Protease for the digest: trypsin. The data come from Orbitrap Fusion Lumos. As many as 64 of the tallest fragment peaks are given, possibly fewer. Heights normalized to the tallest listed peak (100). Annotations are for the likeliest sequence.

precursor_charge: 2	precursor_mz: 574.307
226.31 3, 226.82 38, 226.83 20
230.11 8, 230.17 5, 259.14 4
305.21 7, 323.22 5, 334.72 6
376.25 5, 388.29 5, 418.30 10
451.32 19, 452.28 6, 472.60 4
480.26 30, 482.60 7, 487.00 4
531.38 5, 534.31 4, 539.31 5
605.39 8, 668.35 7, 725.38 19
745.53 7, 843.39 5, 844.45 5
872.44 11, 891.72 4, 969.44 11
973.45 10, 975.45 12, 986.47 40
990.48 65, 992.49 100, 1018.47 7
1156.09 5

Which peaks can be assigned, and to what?
480.26 y4
725.38 b4
872.44 b5
668.35 b3
305.21 intact tag
452.28 b1
539.31 b2
844.45 a5
259.14 y2-NH3

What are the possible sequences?
[TMTpro]-FSEGFTR - 98%